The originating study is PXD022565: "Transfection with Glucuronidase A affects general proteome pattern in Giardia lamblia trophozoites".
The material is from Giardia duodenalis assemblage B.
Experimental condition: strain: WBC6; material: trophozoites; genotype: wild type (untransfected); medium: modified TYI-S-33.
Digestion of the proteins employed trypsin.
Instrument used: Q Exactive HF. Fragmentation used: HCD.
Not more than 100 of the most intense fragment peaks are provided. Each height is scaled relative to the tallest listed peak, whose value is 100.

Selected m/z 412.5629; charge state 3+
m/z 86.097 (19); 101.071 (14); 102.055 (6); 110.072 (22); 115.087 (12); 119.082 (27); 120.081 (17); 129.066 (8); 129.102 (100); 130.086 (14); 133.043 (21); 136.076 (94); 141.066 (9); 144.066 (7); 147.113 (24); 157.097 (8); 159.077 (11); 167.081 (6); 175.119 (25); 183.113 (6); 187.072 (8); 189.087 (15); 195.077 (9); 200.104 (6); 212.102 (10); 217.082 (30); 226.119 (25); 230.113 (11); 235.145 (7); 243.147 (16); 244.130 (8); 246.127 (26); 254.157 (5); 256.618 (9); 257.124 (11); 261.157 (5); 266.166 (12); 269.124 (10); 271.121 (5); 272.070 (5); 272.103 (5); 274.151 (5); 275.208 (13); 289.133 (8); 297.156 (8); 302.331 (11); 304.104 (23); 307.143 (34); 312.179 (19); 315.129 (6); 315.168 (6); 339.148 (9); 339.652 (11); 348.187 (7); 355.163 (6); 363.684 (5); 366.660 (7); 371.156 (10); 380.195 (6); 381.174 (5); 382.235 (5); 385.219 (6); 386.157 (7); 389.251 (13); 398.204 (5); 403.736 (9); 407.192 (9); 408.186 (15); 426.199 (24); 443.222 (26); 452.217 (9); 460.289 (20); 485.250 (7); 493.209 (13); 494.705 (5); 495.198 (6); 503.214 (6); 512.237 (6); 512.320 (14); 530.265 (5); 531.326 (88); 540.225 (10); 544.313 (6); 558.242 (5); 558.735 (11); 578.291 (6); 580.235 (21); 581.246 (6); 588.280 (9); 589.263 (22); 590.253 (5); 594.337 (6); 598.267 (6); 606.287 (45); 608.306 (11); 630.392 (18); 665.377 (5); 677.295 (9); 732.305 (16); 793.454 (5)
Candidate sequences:
- KDAQYVAANKK (confidence 0.90)
- DKAQYVAANKK (confidence 0.10)
Another sequence also explains some of the peaks.
Molecular formula: C54H90N16O17
Precursor error: -0.1 ppm
Share of listed intensity explained: 44%
Observed mass: 1234.667 Da
Labelled peaks, assuming the first: 101.071 Imm-Q | 129.102 y1-H2O | 130.086 y1-NH3 | 136.076 Imm-Y | 147.113 y1 | 226.119 b2-H2O | 244.130 b2 | 257.124 internal-AAN | 266.166 y5^2 | 275.208 y2 | 297.156 b3-H2O | 315.129 internal-DAQ | 315.168 b3 | 385.219 internal-AANK | 389.251 y3 | 426.199 b4-NH3 | 443.222 b4 | 460.289 y4 | 531.326 y5 | 578.291 a5 | 588.280 b5-H2O | 589.263 b5-NH3 | 606.287 b5 | 630.392 y6 | 793.454 y7